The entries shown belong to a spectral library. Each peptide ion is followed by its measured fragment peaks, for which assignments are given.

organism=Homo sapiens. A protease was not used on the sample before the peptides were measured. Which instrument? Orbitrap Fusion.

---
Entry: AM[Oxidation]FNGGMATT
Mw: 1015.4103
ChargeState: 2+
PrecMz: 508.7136
peak_list:
  84.044: 4.6
  84.080: 6.4
  86.096: 35.3
  102.055: 5.3  # y1-H2O
  104.053: 6.0  # imm(M)
  110.071: 4.2
  118.086: 3.0
  120.065: 17.0  # y1
  120.081: 3.4  # imm(F)
  127.086: 3.6
  132.102: 7.2
  136.075: 13.8
  138.055: 17.4
  173.092: 3.7
  173.128: 50.8
  173.479: 3.4
  185.092: 5.3
  185.164: 3.2
  201.123: 21.4
  202.053: 5.4
  203.103: 8.3  # y2-H2O
  219.080: 9.6  # b2
  221.113: 12.9  # y2
  257.196: 9.7
  274.140: 3.4  # y3-H2O
  300.192: 4.4
  398.659: 4.2
  440.670: 3.5
  443.226: 6.8
  482.191: 3.1
  486.715: 3.0
  487.237: 3.2
  500.263: 3.5
  556.284: 3.2
  577.211: 3.4  # b6-NH3
  586.258: 4.1
  594.236: 4.2  # b6
  604.269: 3.3
  657.333: 4.3
  661.277: 3.3  # b7-CH4SO
  685.327: 6.2
  700.329: 3.5
  707.315: 3.6
  708.249: 4.2  # b7-NH3
  717.353: 47.5
  725.276: 9.7  # b7
  735.306: 14.6
  756.402: 6.0
  762.325: 6.5
  765.392: 3.1
  766.409: 2.9
  778.302: 3.4  # b8-H2O
  779.289: 7.3  # b8-NH3
  780.337: 3.2  # y8-H2O
  784.419: 3.6
  796.311: 15.7  # b8
  799.392: 3.1
  803.427: 3.0
  816.422: 100.0
  879.347: 7.7  # b9-H2O
  885.444: 17.6
  897.358: 37.4  # b9
  980.397: 56.2
  998.409: 51.3
P(correct): 0.99

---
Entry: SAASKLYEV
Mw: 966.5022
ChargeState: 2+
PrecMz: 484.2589
peak_list:
  84.044: 2.9  # imm(E-H2O)
  84.081: 10.4  # imm(K-NH3)
  86.096: 17.8  # imm(L/I)
  102.055: 3.5  # imm(E)
  110.071: 1.7
  115.087: 1.8  # int. AA-CO
  118.086: 21.4  # y1
  129.102: 20.8
  131.081: 58.9  # a2
  136.076: 10.6  # imm(Y)
  143.082: 1.4  # int. AA
  159.076: 46.1  # b2
  173.093: 7.9
  173.482: 2.3
  183.113: 4.6
  185.092: 2.5
  199.181: 5.6
  216.135: 5.1  # int. SK
  227.176: 2.7
  230.114: 7.6  # b3
  247.129: 4.4  # y2
  249.160: 2.8  # int. LY-CO
  265.119: 1.5  # int. YE-CO
  269.161: 1.4  # int. ASK-H2O
  277.155: 1.9  # int. LY
  287.172: 2.7  # int. ASK
  293.113: 3.6  # int. YE
  311.208: 2.6
  317.146: 1.9  # b4
  371.691: 4.7
  382.245: 8.0
  400.256: 10.8  # int. ASKL
  406.198: 2.0  # int. LYE
  410.193: 2.3  # y3
  445.241: 2.0  # b5
  457.230: 13.7
  470.711: 1.7
  474.740: 1.8
  523.277: 1.4  # y4
  535.324: 2.4
  540.314: 3.0  # b6-H2O
  545.309: 1.7
  558.326: 6.5  # b6
  563.319: 4.7
  603.315: 1.4
  621.324: 3.3
  651.369: 6.4  # y5
  664.367: 1.7
  674.352: 2.9
  692.362: 11.3
  720.391: 2.2  # y6-H2O
  721.388: 15.7  # b7
  738.403: 25.9  # y6
  740.333: 1.7
  742.376: 2.5
  791.429: 3.9  # y7-H2O
  794.306: 1.4
  809.440: 89.1  # y7
  832.420: 2.3  # b8-H2O
  834.443: 1.4
  850.430: 56.8  # b8
  936.477: 4.2
  949.495: 13.9
  967.507: 100.0  # p
P(correct): 0.99

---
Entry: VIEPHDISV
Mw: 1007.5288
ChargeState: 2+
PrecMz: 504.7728
peak_list:
  84.081: 1.1
  86.096: 19.5  # imm(L/I)
  110.071: 6.3  # imm(H)
  118.086: 3.6  # y1
  120.081: 2.4
  129.102: 1.7
  130.159: 5.5
  136.076: 1.2
  159.113: 1.4
  173.128: 1.4
  173.484: 3.5
  185.165: 18.3  # a2
  187.108: 3.8  # y2-H2O
  201.124: 1.2
  205.118: 5.4  # y2
  213.160: 10.8  # b2
  223.155: 1.0
  235.119: 5.2
  253.093: 5.5
  331.115: 1.3
  342.203: 1.5  # b3
  346.152: 2.0
  348.166: 1.0
  350.146: 6.0  # int. PHD
  366.178: 1.7  # int. HDI
  376.260: 15.3
  394.172: 1.3
  418.996: 3.8
  435.202: 1.3
  455.238: 1.1  # y8(2+)
  461.179: 6.4
  463.230: 1.6  # int. PHDI
  470.260: 5.3
  472.224: 1.3
  485.259: 1.2
  488.271: 2.6
  489.056: 2.2
  502.236: 1.4
  546.268: 2.0
  550.264: 1.6  # int. PHDIS
  570.289: 7.2  # y5
  574.221: 2.1
  574.263: 3.4
  580.274: 1.4
  592.274: 2.9
  649.333: 1.4  # y6-H2O
  661.294: 1.6
  667.341: 14.1  # y6
  679.307: 1.2
  691.342: 2.0  # b6
  693.294: 2.4
  756.319: 1.1
  757.323: 2.2
  778.309: 1.6
  778.374: 6.4  # y7-H2O
  796.384: 26.8  # y7
  804.425: 6.1  # b7
  807.467: 1.0
  873.447: 1.4  # b8-H2O
  891.458: 9.8  # b8
  909.470: 4.0  # y8
  964.408: 4.3
  1008.444: 17.8
  1008.538: 100.0  # p
P(correct): 0.99